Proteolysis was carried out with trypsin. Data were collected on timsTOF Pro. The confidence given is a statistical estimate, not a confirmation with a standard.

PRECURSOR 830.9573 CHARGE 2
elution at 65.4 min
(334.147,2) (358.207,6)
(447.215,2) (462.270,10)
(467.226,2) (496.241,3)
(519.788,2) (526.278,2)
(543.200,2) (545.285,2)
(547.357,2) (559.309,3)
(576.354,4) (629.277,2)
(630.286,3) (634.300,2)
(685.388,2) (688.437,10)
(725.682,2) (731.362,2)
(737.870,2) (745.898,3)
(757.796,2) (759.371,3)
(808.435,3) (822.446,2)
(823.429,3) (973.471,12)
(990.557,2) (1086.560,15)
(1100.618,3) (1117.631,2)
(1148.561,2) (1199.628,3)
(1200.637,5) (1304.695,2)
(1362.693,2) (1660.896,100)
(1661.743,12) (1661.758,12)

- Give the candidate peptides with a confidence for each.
  KAVYLLDVSQWPNK (confidence 99%)

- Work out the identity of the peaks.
  358.207,y3
759.371,y6
973.471,y8
1086.560,y9
1199.628,y10
1362.693,y11
462.270,b4
688.437,b6
1117.631,b10
559.309,b10 2+
526.278,y4-H2O
1100.618,b10-NH3
822.446,precursor-NH3 2+
1660.896,precursor

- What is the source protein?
  Alpha-2-macroglobulin-like protein 1 (LOC113048797, A0A6P6K2M8, Carassius auratus), residues 379 to 392; number of other genes with the same peptide: 2.

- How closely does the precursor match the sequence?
  Error in ppm: +1.0 (calculated m/z 830.9565).

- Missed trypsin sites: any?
  1 (after K1).

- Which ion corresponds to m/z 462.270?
  The ion at m/z 462.270 is b4, corresponding to the first 4 residues (KAVY), charge 1+.